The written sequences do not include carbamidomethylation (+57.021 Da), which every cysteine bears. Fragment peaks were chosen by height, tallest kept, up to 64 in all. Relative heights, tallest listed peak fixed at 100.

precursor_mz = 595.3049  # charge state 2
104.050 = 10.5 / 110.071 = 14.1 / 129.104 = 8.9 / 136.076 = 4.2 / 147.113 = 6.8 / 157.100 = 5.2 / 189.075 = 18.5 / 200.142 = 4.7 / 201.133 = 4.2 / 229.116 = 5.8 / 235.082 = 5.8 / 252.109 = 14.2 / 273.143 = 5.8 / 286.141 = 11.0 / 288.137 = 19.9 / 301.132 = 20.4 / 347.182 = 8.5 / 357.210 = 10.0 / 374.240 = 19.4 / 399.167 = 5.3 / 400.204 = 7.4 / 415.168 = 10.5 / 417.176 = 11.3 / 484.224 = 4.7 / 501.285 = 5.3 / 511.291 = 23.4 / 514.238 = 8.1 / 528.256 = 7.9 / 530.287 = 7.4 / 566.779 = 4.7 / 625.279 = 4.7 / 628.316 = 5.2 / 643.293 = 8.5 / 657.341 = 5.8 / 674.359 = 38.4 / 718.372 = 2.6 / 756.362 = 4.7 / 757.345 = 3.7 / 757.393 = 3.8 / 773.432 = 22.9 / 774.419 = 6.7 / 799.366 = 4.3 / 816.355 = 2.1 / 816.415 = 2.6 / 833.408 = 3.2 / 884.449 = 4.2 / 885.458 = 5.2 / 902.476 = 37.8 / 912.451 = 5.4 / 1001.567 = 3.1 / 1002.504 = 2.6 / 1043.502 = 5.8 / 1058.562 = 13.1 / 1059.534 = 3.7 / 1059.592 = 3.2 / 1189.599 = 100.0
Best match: MGVEVYHNLK
Confidence: near certain
Formula: C53H84N14O15S | Precursor mass error: -0.7 ppm | Bond coverage: 7 of 9 | Neutral mass: 1188.595 Da
Fragment ions: 1189.599 = prec, 674.359 = y(5), 902.476 = y(7), 511.291 = y(4), 773.432 = y(6), 288.137 = b(3), 374.240 = y(3), 252.109 = HN internal, 110.071 = imm H, 1058.562 = y(9), 417.176 = b(4), 286.141 = GVE internal, 104.050 = imm M, 357.210 = y(3)-NH3, 129.104 = y(1)-H2O, 514.238 = VYHN internal, 528.256 = YHNL internal, 147.113 = y(1), 1043.502 = b(9), 229.116 = VE internal, 657.341 = y(5)-NH3, 399.167 = b(4)-H2O, 885.458 = y(7)-NH3, 136.076 = imm Y, 884.449 = y(7)-H2O, 816.355 = b(7)

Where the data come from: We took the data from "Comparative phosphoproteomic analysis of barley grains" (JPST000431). Sample conditions: organism: Hordeum vulgare; material: seed embryo; extract: phosphopeptide enrichment (HAMMOC). Enzyme: trypsin. These spectra were measured on TripleTOF 5600.